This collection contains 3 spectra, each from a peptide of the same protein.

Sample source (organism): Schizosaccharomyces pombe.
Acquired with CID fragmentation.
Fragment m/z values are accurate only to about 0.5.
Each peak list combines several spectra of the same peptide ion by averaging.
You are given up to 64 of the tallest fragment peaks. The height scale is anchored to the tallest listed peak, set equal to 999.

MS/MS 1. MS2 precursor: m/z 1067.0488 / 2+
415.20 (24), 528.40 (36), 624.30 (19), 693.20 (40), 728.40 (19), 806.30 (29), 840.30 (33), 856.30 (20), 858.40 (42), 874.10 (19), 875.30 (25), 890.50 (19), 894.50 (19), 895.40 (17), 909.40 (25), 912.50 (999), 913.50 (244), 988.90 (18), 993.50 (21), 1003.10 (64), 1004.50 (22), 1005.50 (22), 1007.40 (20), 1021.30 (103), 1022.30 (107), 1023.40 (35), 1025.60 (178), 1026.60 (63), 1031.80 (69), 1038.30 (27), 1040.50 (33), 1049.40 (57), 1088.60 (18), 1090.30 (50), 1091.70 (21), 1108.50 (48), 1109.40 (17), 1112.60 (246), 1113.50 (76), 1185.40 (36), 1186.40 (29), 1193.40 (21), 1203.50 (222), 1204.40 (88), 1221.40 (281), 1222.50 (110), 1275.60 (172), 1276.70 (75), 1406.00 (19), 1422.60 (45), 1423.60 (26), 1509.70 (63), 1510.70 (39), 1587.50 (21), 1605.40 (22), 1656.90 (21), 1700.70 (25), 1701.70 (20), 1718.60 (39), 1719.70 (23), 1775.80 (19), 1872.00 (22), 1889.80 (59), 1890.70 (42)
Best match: ITDFFSFYSLPSTVIGNPK, 99%
Ion assignments: y4 at 415.20 | y5 at 528.40 | y7 at 728.40 | y9 at 912.50 | y10 at 1025.60 | y11 at 1112.60 | y12 at 1275.60 | y13 at 1422.60 | y14 at 1509.70 | y15 at 1656.90 | b5 at 624.30 | b7 at 858.40 | b8 at 1021.30 | b9 at 1108.50 | b10 at 1221.40 | b15 at 1718.60 | b16 at 1775.80 | b17 at 1889.80 | y9-H2O at 894.50 | y10-H2O at 1007.40 | b6-H2O at 693.20 | b7-H2O at 840.30 | b9-H2O at 1090.30 | b10-H2O at 1203.50 | b15-H2O at 1700.70 | b17-H2O at 1872.00 | a8 at 993.50 | y9 M+1 at 913.50 | y10 M+1 at 1026.60 | b9 M+1 at 1109.40 | y11 M+1 at 1113.50 | b10-H2O M+1 at 1204.40 | b10 M+1 at 1222.50 | y12 M+1 at 1276.70 | y13 M+1 at 1423.60 | y14 M+1 at 1510.70 | b15-H2O M+1 at 1701.70 | b15 M+1 at 1719.70 | b17 M+1 at 1890.70

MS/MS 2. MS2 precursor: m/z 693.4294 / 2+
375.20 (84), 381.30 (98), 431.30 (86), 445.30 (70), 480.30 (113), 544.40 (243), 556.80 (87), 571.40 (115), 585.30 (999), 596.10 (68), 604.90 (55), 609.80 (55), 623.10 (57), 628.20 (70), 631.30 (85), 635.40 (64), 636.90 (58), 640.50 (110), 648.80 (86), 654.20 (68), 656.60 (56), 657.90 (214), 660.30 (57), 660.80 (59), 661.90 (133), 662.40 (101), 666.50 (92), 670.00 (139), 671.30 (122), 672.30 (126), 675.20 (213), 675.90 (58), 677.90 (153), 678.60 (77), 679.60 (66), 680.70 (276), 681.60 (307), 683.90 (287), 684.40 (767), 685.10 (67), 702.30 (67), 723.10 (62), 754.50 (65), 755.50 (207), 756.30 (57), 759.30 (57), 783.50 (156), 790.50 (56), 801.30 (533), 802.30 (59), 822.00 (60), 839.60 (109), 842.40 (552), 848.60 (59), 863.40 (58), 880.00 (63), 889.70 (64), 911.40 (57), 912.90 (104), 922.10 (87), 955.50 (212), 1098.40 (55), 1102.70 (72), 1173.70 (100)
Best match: LVAFISAVPLSIR, 99%
Ion assignments: y3 at 375.20 | y5 at 585.30 | y7 at 755.50 | y8 at 842.40 | y9 at 955.50 | y10 at 1102.70 | y11 at 1173.70 | y12++ at 636.90 | b4 at 431.30 | b5 at 544.40 | b6 at 631.30 | b7 at 702.30 | b8 at 801.30 | b8-H2O at 783.50 | b8 M+1 at 802.30

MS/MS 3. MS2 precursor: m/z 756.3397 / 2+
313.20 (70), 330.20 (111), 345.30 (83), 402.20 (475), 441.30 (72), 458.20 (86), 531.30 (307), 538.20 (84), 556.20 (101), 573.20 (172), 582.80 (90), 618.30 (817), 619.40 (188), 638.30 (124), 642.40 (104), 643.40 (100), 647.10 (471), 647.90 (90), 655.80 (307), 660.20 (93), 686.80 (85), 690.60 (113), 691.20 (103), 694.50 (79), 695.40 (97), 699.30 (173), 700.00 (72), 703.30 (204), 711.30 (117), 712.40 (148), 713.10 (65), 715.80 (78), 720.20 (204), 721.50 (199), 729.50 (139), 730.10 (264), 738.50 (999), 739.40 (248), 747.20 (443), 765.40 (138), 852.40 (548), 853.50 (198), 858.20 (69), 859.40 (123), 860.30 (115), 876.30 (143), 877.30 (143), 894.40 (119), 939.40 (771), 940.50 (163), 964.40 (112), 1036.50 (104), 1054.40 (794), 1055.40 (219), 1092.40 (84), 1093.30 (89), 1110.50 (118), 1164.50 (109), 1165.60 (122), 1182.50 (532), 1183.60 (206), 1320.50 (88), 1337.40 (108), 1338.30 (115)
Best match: NSQQDSSFSEGGIR, 99%
Ion assignments: y3 at 345.30 | y4 at 402.20 | y5 at 531.30 | y6 at 618.30 | y7 at 765.40 | y8 at 852.40 | y9 at 939.40 | y10 at 1054.40 | y11 at 1182.50 | y12++ at 655.80 | y13++ at 699.30 | b3 at 330.20 | b4 at 458.20 | b5 at 573.20 | b6 at 660.20 | b8 at 894.40 | b10 at 1110.50 | b13 at 1337.40 | y11-H2O at 1164.50 | b3-NH3 at 313.20 | b4-NH3 at 441.30 | b5-NH3 at 556.20 | b8-H2O at 876.30 | b8-NH3 at 877.30 | b9-NH3 at 964.40 | b10-H2O at 1092.40 | b10-NH3 at 1093.30 | b13-NH3 at 1320.50 | y6 M+1 at 619.40 | y8 M+1 at 853.50 | y9 M+1 at 940.50 | y10 M+1 at 1055.40 | y11 M+1 at 1183.60

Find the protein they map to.
Glycylpeptide N-tetradecanoyltransferase (nmt1, O43010).

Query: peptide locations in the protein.
NSQQDSSFSEGGIR (11-24), LVAFISAVPLSIR (158-170), ITDFFSFYSLPSTVIGNPK (337-355).

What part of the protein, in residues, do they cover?
Covered residues: 46/466 (10%).